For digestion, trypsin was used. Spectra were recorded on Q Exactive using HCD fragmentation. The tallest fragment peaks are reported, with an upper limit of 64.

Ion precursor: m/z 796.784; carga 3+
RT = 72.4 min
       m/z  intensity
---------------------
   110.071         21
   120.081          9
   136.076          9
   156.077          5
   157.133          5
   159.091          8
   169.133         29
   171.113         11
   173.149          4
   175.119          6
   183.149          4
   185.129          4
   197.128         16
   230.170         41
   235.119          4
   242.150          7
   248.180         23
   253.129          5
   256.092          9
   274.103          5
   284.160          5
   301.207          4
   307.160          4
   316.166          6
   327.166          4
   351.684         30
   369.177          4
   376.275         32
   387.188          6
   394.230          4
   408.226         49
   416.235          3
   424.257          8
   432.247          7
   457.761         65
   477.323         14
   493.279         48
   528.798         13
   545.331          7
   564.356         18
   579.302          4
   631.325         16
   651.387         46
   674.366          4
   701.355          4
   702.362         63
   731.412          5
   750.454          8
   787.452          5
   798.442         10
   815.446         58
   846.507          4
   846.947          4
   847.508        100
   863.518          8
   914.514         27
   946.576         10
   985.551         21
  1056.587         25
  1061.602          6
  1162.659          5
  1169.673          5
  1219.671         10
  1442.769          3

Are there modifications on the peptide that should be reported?
Yes, it has a TMT 6/10/11-plex tag on the N-terminus and a TMT 6/10/11-plex tag on K20.

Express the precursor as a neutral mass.
The value is 2387.330 Da, the product of (m/z − 1.00728) and 3.

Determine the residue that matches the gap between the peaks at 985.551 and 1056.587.
The difference is 71.036, which corresponds to alanine (A), residue mass 71.037.

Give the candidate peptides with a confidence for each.
(tmt)-GESQAIVAALGTDVPVSSTK(tmt)
Probability: 0.99

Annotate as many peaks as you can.
376.28 (y1); 477.32 (y2); 564.36 (y3); 651.39 (y4); 750.45 (y5); 847.51 (y6); 424.26 (y6++); 946.58 (y7); 1061.60 (y8); 1162.66 (y9); 1219.67 (y10); 787.45 (y14++); 416.24 (b2); 631.33 (b4); 702.36 (b5); 815.45 (b6); 914.51 (b7); 985.55 (b8); 1056.59 (b9); 1169.67 (b10); 1442.77 (b13); 674.37 (a5); 157.13 (internal AI-CO); 169.13 (internal VP-CO); 171.11 (internal VA); 185.13 (internal AI); 197.13 (internal VP); 242.15 (internal VAA); 256.09 (internal GTD-H2O); 274.10 (internal GTD); 284.16 (internal PVS); 387.19 (internal LGTD); 230.17 (intact tag)

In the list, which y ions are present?
y1, y2, y3, y4, y5, y6, y7, y8, y9, y10 and y14.

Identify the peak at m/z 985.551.
It is b8 at m/z 985.551: the first 8 residues (GESQAIVA), charge 1+.

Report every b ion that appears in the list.
b2, b4, b5, b6, b7, b8, b9, b10 and b13.